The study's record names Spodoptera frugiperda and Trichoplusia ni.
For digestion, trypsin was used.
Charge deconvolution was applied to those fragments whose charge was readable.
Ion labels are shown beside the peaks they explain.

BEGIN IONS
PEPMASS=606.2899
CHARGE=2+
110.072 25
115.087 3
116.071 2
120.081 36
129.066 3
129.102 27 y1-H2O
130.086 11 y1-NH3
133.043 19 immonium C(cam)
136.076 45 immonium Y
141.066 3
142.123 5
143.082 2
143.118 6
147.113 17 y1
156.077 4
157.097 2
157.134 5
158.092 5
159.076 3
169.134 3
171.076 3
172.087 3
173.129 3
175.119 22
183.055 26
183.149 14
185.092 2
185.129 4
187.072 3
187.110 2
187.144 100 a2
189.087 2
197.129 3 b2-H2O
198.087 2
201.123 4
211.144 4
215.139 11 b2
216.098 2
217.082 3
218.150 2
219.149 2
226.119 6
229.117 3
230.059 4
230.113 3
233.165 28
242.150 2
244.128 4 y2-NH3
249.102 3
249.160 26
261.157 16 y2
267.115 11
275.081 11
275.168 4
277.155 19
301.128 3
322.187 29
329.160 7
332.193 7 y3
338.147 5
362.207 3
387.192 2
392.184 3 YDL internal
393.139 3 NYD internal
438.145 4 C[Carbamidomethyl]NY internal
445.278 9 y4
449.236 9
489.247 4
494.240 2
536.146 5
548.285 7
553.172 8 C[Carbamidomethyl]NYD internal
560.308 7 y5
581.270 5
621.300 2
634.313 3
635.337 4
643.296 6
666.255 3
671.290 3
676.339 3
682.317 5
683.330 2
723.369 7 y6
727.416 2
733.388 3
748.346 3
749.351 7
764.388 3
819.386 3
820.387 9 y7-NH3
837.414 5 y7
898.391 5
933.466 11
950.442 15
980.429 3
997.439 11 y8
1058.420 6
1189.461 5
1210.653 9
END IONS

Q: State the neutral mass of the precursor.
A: 1210.565 Da, where the mass equals 2 times (m/z − 1.00728).

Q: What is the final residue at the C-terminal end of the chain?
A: The residue is lysine (K).

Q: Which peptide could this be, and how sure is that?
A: TIC[Carbamidomethyl]NYDLANK
ID confidence: 0.99

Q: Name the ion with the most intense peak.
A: The signal at m/z 187.144 is annotated a2: the first 2 residues (TI), charge 1+, minus CO.

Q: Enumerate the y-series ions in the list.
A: y1, y2, y3, y4, y5, y6, y7 and y8.